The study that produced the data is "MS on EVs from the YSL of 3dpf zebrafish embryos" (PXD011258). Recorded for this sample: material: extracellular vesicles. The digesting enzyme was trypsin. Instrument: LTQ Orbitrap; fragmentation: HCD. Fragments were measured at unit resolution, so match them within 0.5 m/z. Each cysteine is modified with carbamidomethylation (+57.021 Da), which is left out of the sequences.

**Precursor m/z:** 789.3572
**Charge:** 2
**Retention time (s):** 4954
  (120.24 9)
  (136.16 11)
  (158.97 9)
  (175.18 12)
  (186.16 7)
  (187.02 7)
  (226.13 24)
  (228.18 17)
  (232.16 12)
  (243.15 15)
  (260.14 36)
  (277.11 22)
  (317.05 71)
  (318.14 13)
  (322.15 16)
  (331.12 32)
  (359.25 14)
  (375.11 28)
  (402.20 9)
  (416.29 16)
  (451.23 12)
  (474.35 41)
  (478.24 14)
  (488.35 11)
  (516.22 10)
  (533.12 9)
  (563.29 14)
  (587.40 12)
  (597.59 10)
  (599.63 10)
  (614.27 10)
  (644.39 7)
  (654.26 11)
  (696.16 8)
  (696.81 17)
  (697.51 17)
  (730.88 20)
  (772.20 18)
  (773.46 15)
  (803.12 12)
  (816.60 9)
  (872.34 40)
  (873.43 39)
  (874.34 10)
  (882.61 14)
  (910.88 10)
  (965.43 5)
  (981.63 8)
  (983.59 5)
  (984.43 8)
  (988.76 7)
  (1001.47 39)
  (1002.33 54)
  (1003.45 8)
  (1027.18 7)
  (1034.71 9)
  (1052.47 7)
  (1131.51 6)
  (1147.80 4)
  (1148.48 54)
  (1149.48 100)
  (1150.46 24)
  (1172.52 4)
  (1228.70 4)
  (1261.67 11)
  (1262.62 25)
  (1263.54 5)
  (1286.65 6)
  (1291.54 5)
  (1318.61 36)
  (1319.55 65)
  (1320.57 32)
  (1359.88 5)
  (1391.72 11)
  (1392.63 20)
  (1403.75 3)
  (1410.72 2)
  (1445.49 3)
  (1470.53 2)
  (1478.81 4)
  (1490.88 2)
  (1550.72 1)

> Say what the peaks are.
mz,ion
317.05,b3
1148.48,y9
872.34,y7
1001.47,y8
260.14,b2
1318.61,y11
730.88,y12-H2O^2+
322.15,y2
451.23,y3
232.16,a2
175.18,y1
136.16,imm. Y
1261.67,y10
614.27,y4
402.20,a4
984.43,y8-NH3
1131.51,y9-NH3
1478.81,y12
1403.75,b12

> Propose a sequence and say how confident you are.
VCGLFEGNSYEFR
Reliability: 99%

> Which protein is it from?
Titin isoform X1 (ttn.1, A0AC58GHJ4), residues 12045 to 12057.